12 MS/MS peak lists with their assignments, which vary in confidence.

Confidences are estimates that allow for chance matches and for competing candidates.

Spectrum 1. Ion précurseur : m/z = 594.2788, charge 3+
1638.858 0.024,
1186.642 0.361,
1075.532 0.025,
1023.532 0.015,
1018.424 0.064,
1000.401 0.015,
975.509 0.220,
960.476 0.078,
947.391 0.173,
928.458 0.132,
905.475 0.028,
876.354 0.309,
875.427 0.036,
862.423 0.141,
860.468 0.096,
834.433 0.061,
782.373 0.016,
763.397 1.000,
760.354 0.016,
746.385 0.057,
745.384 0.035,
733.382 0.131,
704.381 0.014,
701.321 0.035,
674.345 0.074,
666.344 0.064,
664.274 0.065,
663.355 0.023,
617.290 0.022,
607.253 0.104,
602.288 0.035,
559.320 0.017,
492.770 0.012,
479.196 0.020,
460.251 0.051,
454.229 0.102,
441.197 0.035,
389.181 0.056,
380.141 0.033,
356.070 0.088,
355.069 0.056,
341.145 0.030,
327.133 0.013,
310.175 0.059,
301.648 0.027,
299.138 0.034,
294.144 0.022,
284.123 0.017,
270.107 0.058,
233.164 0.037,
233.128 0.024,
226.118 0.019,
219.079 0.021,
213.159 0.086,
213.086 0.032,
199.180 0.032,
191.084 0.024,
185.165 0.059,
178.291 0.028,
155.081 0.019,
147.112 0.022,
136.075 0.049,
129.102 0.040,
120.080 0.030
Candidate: M[+15.9949]APYQGPDAAPGALDYK 99%
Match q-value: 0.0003
Source protein: Alpha-actinin-4 (Actn4, P57780)
Protein's organism: Mus musculus
Order taken from the database: M1-A2, P3-Y4, P7-D8, G12-D15
Identified fragments: 147.11 y1, 310.18 y2, 666.34 y6, 763.40 y7, 834.43 y8, 905.48 y9, 219.08 b2, 479.20 b4, 607.25 b5, 664.27 b6, 876.35 b8, 947.39 b9, 1018.42 b10, 129.10 y1-18, 745.38 y7-18, 155.08 b2-64, 191.08 a2, 213.09 int PD, 226.12 int APG, 270.11 int GPD, 284.12 int PDA, 341.15 int GPDA, 389.18 int PYQ, 454.23 int PGALD, 617.29 int PGALDY, 136.08 immonium Y

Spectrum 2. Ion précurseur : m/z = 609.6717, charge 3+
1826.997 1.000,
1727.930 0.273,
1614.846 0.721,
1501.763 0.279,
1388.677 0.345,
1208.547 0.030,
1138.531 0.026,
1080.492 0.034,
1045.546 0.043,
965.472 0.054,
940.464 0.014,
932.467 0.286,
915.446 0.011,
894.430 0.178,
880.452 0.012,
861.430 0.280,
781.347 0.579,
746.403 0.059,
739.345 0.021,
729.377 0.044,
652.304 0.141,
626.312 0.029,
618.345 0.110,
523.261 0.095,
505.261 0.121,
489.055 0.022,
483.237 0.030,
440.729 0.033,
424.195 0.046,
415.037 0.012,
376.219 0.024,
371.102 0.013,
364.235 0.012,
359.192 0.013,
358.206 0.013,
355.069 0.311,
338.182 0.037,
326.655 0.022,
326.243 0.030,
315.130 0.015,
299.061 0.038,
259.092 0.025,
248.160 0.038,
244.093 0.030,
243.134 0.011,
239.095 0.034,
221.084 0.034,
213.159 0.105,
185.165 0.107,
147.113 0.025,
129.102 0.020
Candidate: VLLLHLEEGKDLEYR 99%
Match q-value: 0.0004
Source protein: Unconventional myosin-Va (Myo5a, Q99104)
Protein's organism: Mus musculus
Order taken from the database: G9-E13, Y14-R15
Identified fragments: 338.18 y2, 880.45 y7, 440.73 y7^2, 1138.53 y9, 626.31 y10^2, 1388.68 y11, 1501.76 y12, 1614.85 y13, 1727.93 y14, 213.16 b2, 326.24 b3, 185.17 a2, 1827.00 precursor, 364.24 int LLH

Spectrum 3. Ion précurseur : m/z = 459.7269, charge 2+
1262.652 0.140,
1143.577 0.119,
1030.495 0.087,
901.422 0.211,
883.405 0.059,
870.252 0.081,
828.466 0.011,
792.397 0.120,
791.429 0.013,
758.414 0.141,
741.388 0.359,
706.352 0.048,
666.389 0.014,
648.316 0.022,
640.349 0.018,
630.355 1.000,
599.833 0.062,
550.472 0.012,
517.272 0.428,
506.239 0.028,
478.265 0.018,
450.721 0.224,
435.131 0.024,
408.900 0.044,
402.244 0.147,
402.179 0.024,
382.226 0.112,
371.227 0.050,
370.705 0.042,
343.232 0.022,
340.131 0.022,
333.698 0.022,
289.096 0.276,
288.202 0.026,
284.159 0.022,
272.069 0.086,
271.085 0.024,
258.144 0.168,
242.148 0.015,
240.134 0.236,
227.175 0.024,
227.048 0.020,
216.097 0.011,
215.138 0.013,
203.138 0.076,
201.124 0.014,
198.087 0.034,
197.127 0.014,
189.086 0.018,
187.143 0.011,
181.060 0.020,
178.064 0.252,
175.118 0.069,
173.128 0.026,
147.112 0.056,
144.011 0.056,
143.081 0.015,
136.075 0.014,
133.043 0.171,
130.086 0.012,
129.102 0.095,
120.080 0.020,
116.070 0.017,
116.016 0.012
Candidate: C[+57.0215]QLDNLR 99%
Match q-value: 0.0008
Order taken from the database: none
Identified fragments: 175.12 y1, 288.20 y2, 402.24 y3, 517.27 y4, 630.36 y5, 758.41 y6, 289.10 b2, 402.18 b3, 741.39 y6-17, 370.71 y6-18^2, 271.09 b2-18, 272.07 b2-17, 133.04 a1, 450.72 precursor-18^2, 242.15 int QL

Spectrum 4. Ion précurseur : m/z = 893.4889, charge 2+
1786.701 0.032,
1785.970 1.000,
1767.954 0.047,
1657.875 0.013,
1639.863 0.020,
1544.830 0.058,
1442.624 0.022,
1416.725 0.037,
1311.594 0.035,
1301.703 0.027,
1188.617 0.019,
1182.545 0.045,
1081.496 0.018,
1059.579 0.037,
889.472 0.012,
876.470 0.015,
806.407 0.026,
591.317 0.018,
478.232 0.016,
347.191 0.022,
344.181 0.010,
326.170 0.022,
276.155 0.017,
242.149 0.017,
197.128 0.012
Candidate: LQKDLEGLSQRLEEK 99%
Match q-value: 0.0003
Source protein: Myosin-9 (Myh9, Q8VDD5)
Protein's organism: Mus musculus
Order taken from the database: L1-Q2, G7-L8, S9-E13
Identified fragments: 276.16 y2, 889.47 y7, 1059.58 y9, 1188.62 y10, 1301.70 y11, 1416.73 y12, 1544.83 y13, 242.15 b2, 1639.86 b14, 1785.97 precursor

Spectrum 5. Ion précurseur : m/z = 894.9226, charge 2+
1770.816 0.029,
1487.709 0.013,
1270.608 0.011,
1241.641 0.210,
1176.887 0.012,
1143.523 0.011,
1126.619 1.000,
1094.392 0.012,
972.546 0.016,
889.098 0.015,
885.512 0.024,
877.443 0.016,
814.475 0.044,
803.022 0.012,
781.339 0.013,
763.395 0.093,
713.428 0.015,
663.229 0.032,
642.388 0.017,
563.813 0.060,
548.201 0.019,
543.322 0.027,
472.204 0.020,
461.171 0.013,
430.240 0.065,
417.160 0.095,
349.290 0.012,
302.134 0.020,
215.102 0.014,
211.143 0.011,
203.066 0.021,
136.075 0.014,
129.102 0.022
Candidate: SDVDMDPGSATAVLGPTR 99%
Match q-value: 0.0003
Order taken from the database: S1-D2, P7-G8, G15-R18
Identified fragments: 430.24 y4, 543.32 y5, 642.39 y6, 713.43 y7, 814.48 y8, 885.51 y9, 972.55 y10, 1126.62 y12, 563.81 y12^2, 1241.64 y13, 1487.71 y15, 203.07 b2, 302.13 b3, 417.16 b4, 548.20 b5, 663.23 b6, 215.10 int DV, 461.17 int DVDM

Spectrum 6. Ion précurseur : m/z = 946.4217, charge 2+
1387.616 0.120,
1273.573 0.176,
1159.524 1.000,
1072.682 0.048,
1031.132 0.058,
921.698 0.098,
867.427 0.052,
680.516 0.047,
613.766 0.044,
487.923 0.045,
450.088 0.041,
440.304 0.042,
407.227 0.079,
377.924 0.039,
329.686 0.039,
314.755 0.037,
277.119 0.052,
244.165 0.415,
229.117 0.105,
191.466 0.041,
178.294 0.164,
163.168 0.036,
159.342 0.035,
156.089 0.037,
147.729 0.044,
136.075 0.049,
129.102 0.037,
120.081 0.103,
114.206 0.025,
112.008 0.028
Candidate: EVFENNPETDYFYPK 90%
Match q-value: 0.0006
Source protein: Vitamin K-dependent protein S (Pros1, Q08761)
Protein's organism: Mus musculus
Order taken from the database: E1-V2, F3-E4, P7-F12, P14-K15
Identified fragments: 244.17 y2, 407.23 y3, 1159.52 y9, 1273.57 y10, 1387.62 y11, 229.12 b2, 129.10 y1-18, 277.12 int FE, 120.08 immonium F, 136.08 immonium Y

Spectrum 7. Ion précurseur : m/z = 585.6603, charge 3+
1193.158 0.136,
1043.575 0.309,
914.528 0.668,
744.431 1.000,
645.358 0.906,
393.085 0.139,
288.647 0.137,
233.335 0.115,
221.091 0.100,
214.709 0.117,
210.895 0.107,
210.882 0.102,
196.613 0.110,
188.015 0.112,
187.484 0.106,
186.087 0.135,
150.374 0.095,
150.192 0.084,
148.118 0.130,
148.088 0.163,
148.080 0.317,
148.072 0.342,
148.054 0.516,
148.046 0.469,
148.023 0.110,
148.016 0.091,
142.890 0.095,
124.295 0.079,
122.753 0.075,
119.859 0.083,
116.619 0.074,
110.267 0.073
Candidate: GQATQLLEGLVQELQK 90%
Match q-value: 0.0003
Source protein: Signal transducer and activator of transcription 5A (Stat5a, P42230)
Protein's organism: Mus musculus
Order taken from the database: G1-Q2, A3-L7, G9-L10, Q12-K16
Identified fragments: 645.36 y5, 744.43 y6, 914.53 y8, 1043.58 y9, 186.09 b2

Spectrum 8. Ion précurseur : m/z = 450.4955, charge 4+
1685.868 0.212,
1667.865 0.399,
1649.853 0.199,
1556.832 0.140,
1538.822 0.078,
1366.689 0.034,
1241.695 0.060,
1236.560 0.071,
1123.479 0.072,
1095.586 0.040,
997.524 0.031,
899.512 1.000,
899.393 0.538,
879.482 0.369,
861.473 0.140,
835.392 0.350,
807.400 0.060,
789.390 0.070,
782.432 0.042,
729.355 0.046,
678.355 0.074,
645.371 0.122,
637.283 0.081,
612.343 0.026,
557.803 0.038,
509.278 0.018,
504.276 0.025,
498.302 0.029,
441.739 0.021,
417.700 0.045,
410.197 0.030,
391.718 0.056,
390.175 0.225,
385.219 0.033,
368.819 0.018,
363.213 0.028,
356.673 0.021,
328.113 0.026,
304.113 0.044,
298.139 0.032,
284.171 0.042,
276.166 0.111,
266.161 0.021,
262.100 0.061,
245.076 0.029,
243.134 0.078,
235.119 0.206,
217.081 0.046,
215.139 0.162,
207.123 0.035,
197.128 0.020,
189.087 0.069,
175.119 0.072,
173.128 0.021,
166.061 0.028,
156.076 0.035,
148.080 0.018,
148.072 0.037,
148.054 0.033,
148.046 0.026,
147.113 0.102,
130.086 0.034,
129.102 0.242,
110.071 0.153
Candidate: LEDTVKPHPHFLTHK 99%
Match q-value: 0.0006
Source protein: Unconventional myosin-Ic (Myo1c, Q9WTI7)
Protein's organism: Mus musculus
Order taken from the database: D3-V5, K6-H8
Identified fragments: 147.11 y1, 284.17 y2, 385.22 y3, 498.30 y4, 645.37 y5, 782.43 y6, 391.72 y6^2, 879.48 y7, 1241.70 y10, 1556.83 y13, 1685.87 y14, 243.13 b2, 129.10 y1-18, 130.09 y1-17, 266.16 y2-18, 861.47 y7-18, 1095.59 y9-18, 612.34 y10-18^2, 1538.82 y13-18, 1667.87 y14-18, 215.14 a2, 363.21 int KPH, 110.07 immonium H

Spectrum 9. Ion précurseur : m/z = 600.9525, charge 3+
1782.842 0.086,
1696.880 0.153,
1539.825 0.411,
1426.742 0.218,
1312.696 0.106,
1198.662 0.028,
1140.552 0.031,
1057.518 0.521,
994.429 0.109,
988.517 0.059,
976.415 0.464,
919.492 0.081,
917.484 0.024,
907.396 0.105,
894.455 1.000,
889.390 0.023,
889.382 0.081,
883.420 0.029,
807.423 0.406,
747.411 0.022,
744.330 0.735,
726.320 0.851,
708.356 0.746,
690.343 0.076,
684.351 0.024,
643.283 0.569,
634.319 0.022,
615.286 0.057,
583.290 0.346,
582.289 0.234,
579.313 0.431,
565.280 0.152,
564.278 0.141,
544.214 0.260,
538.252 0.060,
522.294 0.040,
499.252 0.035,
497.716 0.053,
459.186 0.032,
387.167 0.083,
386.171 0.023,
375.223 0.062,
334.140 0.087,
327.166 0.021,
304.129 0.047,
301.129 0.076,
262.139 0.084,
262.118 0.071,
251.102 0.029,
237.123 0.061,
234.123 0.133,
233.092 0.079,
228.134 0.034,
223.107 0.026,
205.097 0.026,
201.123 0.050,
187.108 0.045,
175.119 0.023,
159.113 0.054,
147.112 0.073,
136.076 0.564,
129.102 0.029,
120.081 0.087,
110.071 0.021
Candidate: HYAGDVTYSVEGFIDK 99%
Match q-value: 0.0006
Source protein: Unconventional myosin-Ig (Myo1g, Q5SUA5)
Protein's organism: Mus musculus
Order taken from the database: H1-Y2, A3-D5
Identified fragments: 147.11 y1, 262.14 y2, 375.22 y3, 522.29 y4, 579.31 y5, 708.36 y6, 807.42 y7, 894.46 y8, 1057.52 y9, 301.13 b2, 544.21 b5, 643.28 b6, 744.33 b7, 907.40 b8, 994.43 b9, 497.72 b9^2, 129.10 y1-18, 690.34 y6-18, 1140.55 y10-18, 726.32 b7-18, 889.38 b8-18, 976.42 b9-18, 615.29 a6, 159.11 int SV-28, 187.11 int SV, 201.12 int VT, 205.10 int GF, 223.11 int YS-28, 233.09 int YS-18, 251.10 int YS, 334.14 int EGF, 110.07 immonium H, 120.08 immonium F, 136.08 immonium Y

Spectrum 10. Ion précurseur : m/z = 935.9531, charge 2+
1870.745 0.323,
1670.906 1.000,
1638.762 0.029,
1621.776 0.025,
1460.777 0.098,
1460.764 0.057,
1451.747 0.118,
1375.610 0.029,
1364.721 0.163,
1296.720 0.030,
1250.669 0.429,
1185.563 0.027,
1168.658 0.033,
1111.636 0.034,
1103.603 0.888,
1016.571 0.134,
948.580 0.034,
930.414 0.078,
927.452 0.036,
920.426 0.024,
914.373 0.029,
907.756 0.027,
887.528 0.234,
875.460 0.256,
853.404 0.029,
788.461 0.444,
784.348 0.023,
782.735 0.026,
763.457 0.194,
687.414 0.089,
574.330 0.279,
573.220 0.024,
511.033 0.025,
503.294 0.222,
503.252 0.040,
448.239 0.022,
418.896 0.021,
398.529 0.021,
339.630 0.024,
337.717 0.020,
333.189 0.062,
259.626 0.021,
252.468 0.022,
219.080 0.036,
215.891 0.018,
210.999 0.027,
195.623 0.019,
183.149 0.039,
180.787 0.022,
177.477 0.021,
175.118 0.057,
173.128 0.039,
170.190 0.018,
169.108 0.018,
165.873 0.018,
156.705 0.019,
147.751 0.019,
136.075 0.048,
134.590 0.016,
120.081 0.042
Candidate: MSSNSNFSEVTLAGLASR 99%
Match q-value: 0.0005
Source protein: Supervillin (Svil, Q8K4L3)
Protein's organism: Mus musculus
Order taken from the database: M1-S2, S3-N4, G14-L15, A16-S17
Identified fragments: 175.12 y1, 333.19 y3, 503.29 y5, 574.33 y6, 687.41 y7, 788.46 y8, 887.53 y9, 1016.57 y10, 1103.60 y11, 1250.67 y12, 1364.72 y13, 1451.75 y14, 219.08 b2, 120.08 immonium F

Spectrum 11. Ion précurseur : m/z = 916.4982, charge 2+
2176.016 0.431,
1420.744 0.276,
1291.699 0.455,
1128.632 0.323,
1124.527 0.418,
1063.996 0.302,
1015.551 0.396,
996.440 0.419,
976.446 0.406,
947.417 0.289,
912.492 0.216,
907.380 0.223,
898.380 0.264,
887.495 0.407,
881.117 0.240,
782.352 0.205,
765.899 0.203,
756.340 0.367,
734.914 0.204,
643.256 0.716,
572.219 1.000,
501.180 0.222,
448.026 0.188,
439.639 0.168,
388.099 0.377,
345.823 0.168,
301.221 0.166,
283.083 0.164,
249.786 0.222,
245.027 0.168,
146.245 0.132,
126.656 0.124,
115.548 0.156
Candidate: LVAQEYLQDTLGQVVR 90%
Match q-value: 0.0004
Source protein: RAS protein activator like-3 (Rasal3, Q8C2K5)
Protein's organism: Mus musculus
Order taken from the database: L1-Q4, D9-R16
Identified fragments: 887.50 y8, 1015.55 y9, 1128.63 y10, 1291.70 y11, 1420.74 y12, 765.90 y13-18^2

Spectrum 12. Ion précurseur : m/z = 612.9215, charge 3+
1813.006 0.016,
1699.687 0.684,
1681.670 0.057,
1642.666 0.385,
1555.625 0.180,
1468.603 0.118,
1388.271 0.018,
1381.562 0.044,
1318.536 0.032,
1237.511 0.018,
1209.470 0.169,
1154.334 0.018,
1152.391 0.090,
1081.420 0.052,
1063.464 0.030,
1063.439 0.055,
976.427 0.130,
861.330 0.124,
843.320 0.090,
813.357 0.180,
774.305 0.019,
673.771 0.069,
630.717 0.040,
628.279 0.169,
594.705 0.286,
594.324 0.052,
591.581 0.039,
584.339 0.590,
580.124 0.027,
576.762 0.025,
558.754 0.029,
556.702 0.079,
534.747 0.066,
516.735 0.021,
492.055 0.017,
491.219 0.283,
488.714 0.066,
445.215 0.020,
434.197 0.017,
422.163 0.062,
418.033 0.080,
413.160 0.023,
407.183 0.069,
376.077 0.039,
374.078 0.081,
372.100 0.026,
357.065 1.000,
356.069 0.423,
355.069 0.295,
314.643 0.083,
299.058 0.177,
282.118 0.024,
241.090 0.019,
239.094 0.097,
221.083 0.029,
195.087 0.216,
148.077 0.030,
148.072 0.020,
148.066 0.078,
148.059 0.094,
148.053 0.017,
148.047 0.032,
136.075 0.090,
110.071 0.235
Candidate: DQDVC[+57.0215]DKC[+57.0215]PDATEQR 60%
Identified fragments: 976.43 y8, 488.71 y8^2, 861.33 b7, 843.32 b7-18, 422.16 b7-18^2

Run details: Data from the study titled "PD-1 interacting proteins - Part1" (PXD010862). The sample was taken from Mus musculus. The sample was digested using trypsin. The instrument used was Orbitrap Fusion Lumos. Charge deconvolution was applied to those fragments whose charge was readable.